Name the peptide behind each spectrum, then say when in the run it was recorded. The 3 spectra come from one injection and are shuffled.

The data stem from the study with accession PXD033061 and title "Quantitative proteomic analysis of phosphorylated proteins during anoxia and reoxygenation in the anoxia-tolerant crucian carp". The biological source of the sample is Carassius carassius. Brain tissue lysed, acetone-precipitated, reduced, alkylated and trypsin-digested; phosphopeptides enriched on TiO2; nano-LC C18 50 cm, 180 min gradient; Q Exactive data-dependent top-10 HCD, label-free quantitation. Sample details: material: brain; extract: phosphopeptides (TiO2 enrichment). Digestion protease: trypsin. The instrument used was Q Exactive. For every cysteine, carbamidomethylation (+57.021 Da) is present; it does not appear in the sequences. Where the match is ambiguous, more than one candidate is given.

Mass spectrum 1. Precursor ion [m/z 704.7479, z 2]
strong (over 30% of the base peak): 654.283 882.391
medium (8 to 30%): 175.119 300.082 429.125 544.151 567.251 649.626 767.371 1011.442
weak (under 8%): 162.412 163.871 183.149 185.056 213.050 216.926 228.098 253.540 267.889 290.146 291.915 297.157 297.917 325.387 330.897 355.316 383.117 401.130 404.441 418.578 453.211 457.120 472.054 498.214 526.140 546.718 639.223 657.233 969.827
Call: DS[Phospho]DEDLSNYDR (secure, 99%)
Ions assigned:
ion	m/z
y(1)+	175.12
y(2)+	290.15
y(3)+	453.21
y(4)+	567.25
y(5)+	654.28
y(6)+	767.37
y(7)+	882.39
y(8)+	1011.44
b(2)-H3PO4+	185.06
b(3)-H3PO4+	300.08
b(4)-H3PO4+	429.13
b(5)-H3PO4+	544.15
b(6)-H3PO4+	657.23
Retention time: 54.4 min

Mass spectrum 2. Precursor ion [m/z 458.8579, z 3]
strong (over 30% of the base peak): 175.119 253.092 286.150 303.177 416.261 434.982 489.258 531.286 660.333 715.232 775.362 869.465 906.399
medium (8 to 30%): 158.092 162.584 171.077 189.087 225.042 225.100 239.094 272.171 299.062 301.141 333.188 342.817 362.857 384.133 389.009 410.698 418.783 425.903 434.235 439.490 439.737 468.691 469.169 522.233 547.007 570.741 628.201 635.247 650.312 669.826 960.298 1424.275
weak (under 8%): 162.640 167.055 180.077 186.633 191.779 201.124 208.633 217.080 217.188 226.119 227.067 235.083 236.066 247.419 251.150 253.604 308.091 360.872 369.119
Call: DTDHMDEDLQR (secure, 99%)
Ions assigned:
ion	m/z
y(1)+	175.12
y(2)+	303.18
y(3)+	416.26
y(3)++	208.63
y(4)+	531.29
y(5)+	660.33
y(6)+	775.36
y(7)+	906.40
y(8)++	522.23
b(2)+	217.08
b(4)+	469.17
b(4)++	235.08
b(6)+	715.23
y(1)-NH3+	158.09
y(2)-NH3+	286.15
y(9)-H2O++	570.74
a(2)+	189.09
internal DH-CO	225.10
internal DH	253.09
internal DHM	384.13
Retention time: 23.8 min

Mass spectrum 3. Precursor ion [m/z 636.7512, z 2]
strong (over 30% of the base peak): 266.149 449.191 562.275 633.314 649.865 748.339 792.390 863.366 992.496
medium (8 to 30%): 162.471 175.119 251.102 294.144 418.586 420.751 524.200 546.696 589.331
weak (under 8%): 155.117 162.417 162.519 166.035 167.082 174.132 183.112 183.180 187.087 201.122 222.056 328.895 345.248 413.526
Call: ES[Phospho]IDDALNCR (secure, 99%)
Ions assigned:
ion	m/z
y(1)+	175.12
y(3)+	449.19
y(4)+	562.28
y(5)+	633.31
y(6)+	748.34
y(7)+	863.37
Retention time: 67.0 min